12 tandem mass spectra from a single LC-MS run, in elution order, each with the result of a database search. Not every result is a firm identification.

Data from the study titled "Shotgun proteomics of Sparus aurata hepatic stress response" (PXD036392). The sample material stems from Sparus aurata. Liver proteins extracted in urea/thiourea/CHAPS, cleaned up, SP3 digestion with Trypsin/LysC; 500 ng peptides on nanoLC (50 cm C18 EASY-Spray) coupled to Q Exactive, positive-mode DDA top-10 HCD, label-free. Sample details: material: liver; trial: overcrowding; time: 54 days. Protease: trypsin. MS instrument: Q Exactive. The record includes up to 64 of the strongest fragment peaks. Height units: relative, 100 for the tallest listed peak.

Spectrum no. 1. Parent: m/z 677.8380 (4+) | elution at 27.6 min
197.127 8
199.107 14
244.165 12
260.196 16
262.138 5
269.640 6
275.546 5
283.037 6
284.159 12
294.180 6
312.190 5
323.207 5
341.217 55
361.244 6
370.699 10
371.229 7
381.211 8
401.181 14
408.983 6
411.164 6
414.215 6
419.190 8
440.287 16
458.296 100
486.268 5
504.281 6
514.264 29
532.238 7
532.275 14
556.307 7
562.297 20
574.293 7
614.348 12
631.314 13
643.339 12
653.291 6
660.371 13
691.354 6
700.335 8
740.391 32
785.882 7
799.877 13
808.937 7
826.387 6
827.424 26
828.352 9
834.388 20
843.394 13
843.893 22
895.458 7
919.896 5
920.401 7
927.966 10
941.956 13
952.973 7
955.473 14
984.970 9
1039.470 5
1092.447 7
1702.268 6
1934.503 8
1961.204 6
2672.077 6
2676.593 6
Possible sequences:
#1 RSAASTGSSDGDGRPPVSPVSPSGSAPPK: 90%
Matched intensity: 42%
Peak labels:
197.127 8 ?
199.107 14 ?
244.165 12 y2+
260.196 16 ?
262.138 5 ?
269.640 6 ?
275.546 5 ?
283.037 6 ?
284.159 12 int(PVS)
294.180 6 int(PPV)
312.190 5 ?
323.207 5 y3-H2O+
341.217 55 y3+
361.244 6 ?
370.699 10 y8++
371.229 7 ?
381.211 8 int(PPVS)
401.181 14 ?
408.983 6 ?
411.164 6 ?
414.215 6 y9++
419.190 8 ?
440.287 16 ?
458.296 100 ?
486.268 5 ?
504.281 6 ?
514.264 29 ?
532.238 7 ?
532.275 14 ?
556.307 7 y6+
562.297 20 ?
574.293 7 b6+
614.348 12 ?
631.314 13 b7+
643.339 12 y7+
653.291 6 b14++
660.371 13 ?
691.354 6 ?
700.335 8 b8-H2O+
740.391 32 y8+
785.882 7 ?
799.877 13 b17++
808.937 7 y17++
826.387 6 ?
827.424 26 y9+
828.352 9 ?
834.388 20 b18-H2O++
843.394 13 b18++
843.893 22 b18++ iso1
895.458 7 ?
919.896 5 ?
920.401 7 b10+
927.966 10 ?
941.956 13 ?
952.973 7 ?
955.473 14 ?
984.970 9 b21++
1039.470 5 ?
1092.447 7 b12+
1702.268 6 ?
1934.503 8 ?
1961.204 6 ?
2672.077 6 ?
2676.593 6 ?

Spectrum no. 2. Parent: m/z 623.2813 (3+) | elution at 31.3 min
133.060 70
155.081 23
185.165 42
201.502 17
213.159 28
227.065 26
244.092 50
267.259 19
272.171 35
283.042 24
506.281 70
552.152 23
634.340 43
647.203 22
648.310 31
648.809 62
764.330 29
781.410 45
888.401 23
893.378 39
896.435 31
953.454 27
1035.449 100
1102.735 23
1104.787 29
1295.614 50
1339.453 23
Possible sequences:
#1 DQGGSQPGTSGDFGAPHPR: 90%
Matched intensity: 43%
Peak labels:
133.060 70 ?
155.081 23 int(PG)
185.165 42 ?
201.502 17 ?
213.159 28 ?
227.065 26 b2-NH3+
244.092 50 b2+
267.259 19 ?
272.171 35 y2+
283.042 24 ?
506.281 70 y4+
552.152 23 ?
634.340 43 y6+
647.203 22 ?
648.310 31 y13++
648.809 62 ?
764.330 29 ?
781.410 45 y7+
888.401 23 ?
893.378 39 ?
896.435 31 y8+
953.454 27 y9+
1035.449 100 ?
1102.735 23 ?
1104.787 29 ?
1295.614 50 y13+
1339.453 23 ?

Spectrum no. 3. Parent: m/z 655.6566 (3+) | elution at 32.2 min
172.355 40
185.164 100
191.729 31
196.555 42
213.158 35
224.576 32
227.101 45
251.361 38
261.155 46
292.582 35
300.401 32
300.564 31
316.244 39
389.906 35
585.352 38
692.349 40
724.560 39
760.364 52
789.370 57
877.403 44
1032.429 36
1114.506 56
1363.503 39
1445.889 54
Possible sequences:
#1 LVSEPEPVSHTPESTAER: 60%
Peak labels:
172.355 40 ?
185.164 100 a2+
191.729 31 ?
196.555 42 ?
213.158 35 b2+
224.576 32 ?
227.101 45 ?
251.361 38 ?
261.155 46 ?
292.582 35 ?
300.401 32 ?
300.564 31 ?
316.244 39 ?
389.906 35 ?
585.352 38 ?
692.349 40 ?
724.560 39 ?
760.364 52 y14-NH3++
789.370 57 y7+
877.403 44 ?
1032.429 36 ?
1114.506 56 y10+
1363.503 39 ?
1445.889 54 ?

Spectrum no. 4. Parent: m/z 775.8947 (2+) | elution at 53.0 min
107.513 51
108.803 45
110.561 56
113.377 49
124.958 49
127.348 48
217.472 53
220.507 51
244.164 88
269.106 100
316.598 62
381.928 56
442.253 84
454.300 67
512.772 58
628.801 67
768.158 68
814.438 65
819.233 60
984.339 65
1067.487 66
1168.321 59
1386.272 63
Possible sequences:
#1 MHGGGPTVTAGMPLPK: 90%
Matched intensity: 22%
Peak labels:
107.513 51 ?
108.803 45 ?
110.561 56 ?
113.377 49 ?
124.958 49 ?
127.348 48 ?
217.472 53 ?
220.507 51 ?
244.164 88 y2+
269.106 100 b2+
316.598 62 ?
381.928 56 ?
442.253 84 ?
454.300 67 y4+
512.772 58 ?
628.801 67 ?
768.158 68 ?
814.438 65 y8+
819.233 60 ?
984.339 65 ?
1067.487 66 ?
1168.321 59 ?
1386.272 63 ?

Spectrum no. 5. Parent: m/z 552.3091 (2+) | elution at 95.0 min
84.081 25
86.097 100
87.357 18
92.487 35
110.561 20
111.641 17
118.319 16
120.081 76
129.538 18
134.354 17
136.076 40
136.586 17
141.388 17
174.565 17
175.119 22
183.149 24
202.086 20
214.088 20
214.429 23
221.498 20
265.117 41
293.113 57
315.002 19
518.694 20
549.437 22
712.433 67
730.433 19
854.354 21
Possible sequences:
#1 YEVPDVLIR: 90%
Matched intensity: 40%
Peak labels:
84.081 25 ?
86.097 100 imm(L/I)
87.357 18 ?
92.487 35 ?
110.561 20 ?
111.641 17 ?
118.319 16 ?
120.081 76 ?
129.538 18 ?
134.354 17 ?
136.076 40 imm(Y)
136.586 17 ?
141.388 17 ?
174.565 17 ?
175.119 22 y1+
183.149 24 ?
202.086 20 ?
214.088 20 ?
214.429 23 ?
221.498 20 ?
265.117 41 a2+
293.113 57 b2+
315.002 19 ?
518.694 20 ?
549.437 22 ?
712.433 67 y6+
730.433 19 ?
854.354 21 ?

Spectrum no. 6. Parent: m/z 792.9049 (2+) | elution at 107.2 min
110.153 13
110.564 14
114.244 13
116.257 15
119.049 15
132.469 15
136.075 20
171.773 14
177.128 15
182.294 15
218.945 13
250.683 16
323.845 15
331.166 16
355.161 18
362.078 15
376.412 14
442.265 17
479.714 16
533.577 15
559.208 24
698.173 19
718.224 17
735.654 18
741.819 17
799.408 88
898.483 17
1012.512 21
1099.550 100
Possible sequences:
#1 VDASISNVFATAAYR: 90%
Matched intensity: 42%
Peak labels:
110.153 13 ?
110.564 14 ?
114.244 13 ?
116.257 15 ?
119.049 15 ?
132.469 15 ?
136.075 20 imm(Y)
171.773 14 ?
177.128 15 ?
182.294 15 ?
218.945 13 ?
250.683 16 ?
323.845 15 ?
331.166 16 ?
355.161 18 b4-H2O+
362.078 15 ?
376.412 14 ?
442.265 17 ?
479.714 16 ?
533.577 15 ?
559.208 24 ?
698.173 19 ?
718.224 17 ?
735.654 18 ?
741.819 17 ?
799.408 88 y7+
898.483 17 y8+
1012.512 21 y9+
1099.550 100 y10+

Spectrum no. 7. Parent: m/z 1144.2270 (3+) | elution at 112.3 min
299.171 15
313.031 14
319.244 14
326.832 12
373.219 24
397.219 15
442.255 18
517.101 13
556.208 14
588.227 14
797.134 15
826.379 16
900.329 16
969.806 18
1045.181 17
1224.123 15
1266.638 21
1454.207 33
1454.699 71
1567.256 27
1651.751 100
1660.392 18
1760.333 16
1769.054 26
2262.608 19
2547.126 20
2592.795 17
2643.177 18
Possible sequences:
#1 GQLPQPYDSGPLATQIIPAHMNDQNLEEPTR: 60%
Peak labels:
299.171 15 b3+
313.031 14 ?
319.244 14 ?
326.832 12 ?
373.219 24 y3+
397.219 15 ?
442.255 18 ?
517.101 13 ?
556.208 14 ?
588.227 14 ?
797.134 15 ?
826.379 16 y14++
900.329 16 ?
969.806 18 ?
1045.181 17 ?
1224.123 15 ?
1266.638 21 y23++
1454.207 33 y26++
1454.699 71 y26++ iso1
1567.256 27 ?
1651.751 100 y14+
1660.392 18 ?
1760.333 16 ?
1769.054 26 ?
2262.608 19 ?
2547.126 20 ?
2592.795 17 ?
2643.177 18 ?

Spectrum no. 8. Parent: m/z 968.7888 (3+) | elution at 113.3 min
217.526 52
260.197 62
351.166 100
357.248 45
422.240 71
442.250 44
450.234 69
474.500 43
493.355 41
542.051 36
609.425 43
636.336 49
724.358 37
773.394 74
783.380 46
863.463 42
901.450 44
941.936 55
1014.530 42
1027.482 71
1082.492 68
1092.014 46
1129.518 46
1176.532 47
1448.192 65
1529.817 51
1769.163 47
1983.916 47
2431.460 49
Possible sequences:
#1 (pyro)-QIGSVQQQGNAGGMGTYETIQHFNDIK: 90%
Matched intensity: 39%
Peak labels:
217.526 52 ?
260.197 62 y2+
351.166 100 b4-H2O+
357.248 45 ?
422.240 71 ?
442.250 44 ?
450.234 69 b5-H2O+
474.500 43 ?
493.355 41 ?
542.051 36 ?
609.425 43 ?
636.336 49 y5+
724.358 37 b7+
773.394 74 y6+
783.380 46 y13++
863.463 42 ?
901.450 44 y7+
941.936 55 ?
1014.530 42 y8+
1027.482 71 ?
1082.492 68 y20-NH3++
1092.014 46 ?
1129.518 46 ?
1176.532 47 ?
1448.192 65 ?
1529.817 51 ?
1769.163 47 ?
1983.916 47 ?
2431.460 49 ?

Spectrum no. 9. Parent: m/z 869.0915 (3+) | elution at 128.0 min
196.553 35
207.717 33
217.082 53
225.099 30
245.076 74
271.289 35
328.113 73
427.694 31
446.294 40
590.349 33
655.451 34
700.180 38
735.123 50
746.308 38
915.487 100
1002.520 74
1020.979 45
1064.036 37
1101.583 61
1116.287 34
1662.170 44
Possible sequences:
#1 DETASYVAWGHSTVVSPWGEVISK: 60%
Peak labels:
196.553 35 ?
207.717 33 ?
217.082 53 a2+
225.099 30 int(HS)
245.076 74 b2+
271.289 35 ?
328.113 73 b3-H2O+
427.694 31 ?
446.294 40 y4+
590.349 33 ?
655.451 34 ?
700.180 38 ?
735.123 50 ?
746.308 38 ?
915.487 100 y8+
1002.520 74 y9+
1020.979 45 ?
1064.036 37 ?
1101.583 61 y10+
1116.287 34 ?
1662.170 44 ?

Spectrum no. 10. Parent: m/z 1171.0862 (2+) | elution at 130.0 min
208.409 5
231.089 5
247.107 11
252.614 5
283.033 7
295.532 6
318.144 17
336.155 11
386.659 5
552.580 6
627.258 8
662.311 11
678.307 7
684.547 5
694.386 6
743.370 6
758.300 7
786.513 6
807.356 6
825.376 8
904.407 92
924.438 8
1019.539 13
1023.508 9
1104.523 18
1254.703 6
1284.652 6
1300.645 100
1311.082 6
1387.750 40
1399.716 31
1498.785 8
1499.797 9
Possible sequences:
#1 YTALSGSYVVPVSIPEAAEEMK: 90%
Matched intensity: 72%
Peak labels:
208.409 5 ?
231.089 5 ?
247.107 11 b2-H2O+
252.614 5 ?
283.033 7 ?
295.532 6 ?
318.144 17 b3-H2O+
336.155 11 b3+
386.659 5 ?
552.580 6 ?
627.258 8 int(PEAAEE)
662.311 11 b7-H2O+
678.307 7 y6+
684.547 5 ?
694.386 6 ?
743.370 6 ?
758.300 7 ?
786.513 6 ?
807.356 6 y7+
825.376 8 b8-H2O+
904.407 92 y8+
924.438 8 b9-H2O+
1019.539 13 ?
1023.508 9 b10-H2O+
1104.523 18 y10+
1254.703 6 ?
1284.652 6 ?
1300.645 100 y12+
1311.082 6 ?
1387.750 40 ?
1399.716 31 y13+
1498.785 8 y14+
1499.797 9 y14+ iso1

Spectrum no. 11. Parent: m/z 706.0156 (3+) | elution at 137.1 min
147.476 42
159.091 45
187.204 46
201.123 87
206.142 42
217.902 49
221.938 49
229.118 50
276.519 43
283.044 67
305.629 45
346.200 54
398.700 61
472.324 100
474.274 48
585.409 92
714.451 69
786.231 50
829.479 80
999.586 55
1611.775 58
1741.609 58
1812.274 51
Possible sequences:
#1 DLWEGHDYTGLDEIAIIR: 90%
Matched intensity: 43%
Peak labels:
147.476 42 ?
159.091 45 imm(W)
187.204 46 ?
201.123 87 a2+
206.142 42 ?
217.902 49 ?
221.938 49 ?
229.118 50 b2+
276.519 43 ?
283.044 67 ?
305.629 45 ?
346.200 54 ?
398.700 61 ?
472.324 100 y4+
474.274 48 ?
585.409 92 y5+
714.451 69 y6+
786.231 50 ?
829.479 80 y7+
999.586 55 y9+
1611.775 58 ?
1741.609 58 ?
1812.274 51 ?

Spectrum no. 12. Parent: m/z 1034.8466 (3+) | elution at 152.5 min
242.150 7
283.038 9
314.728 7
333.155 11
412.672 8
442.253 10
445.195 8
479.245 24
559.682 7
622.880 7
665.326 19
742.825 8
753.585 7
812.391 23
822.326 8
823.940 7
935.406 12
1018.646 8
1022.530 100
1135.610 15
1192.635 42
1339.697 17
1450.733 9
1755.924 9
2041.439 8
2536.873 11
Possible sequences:
#1 LDSGDFTQAWGGISSLQFGLPLFWSSASK: 90%
Matched intensity: 70%
Peak labels:
242.150 7 int(LQ)
283.038 9 ?
314.728 7 ?
333.155 11 int(QFG)
412.672 8 ?
442.253 10 ?
445.195 8 ?
479.245 24 y5+
559.682 7 ?
622.880 7 ?
665.326 19 y6+
742.825 8 ?
753.585 7 ?
812.391 23 y7+
822.326 8 ?
823.940 7 ?
935.406 12 b9+
1018.646 8 ?
1022.530 100 y9+
1135.610 15 y10+
1192.635 42 y11+
1339.697 17 y12+
1450.733 9 y13-NH3+
1755.924 9 ?
2041.439 8 ?
2536.873 11 ?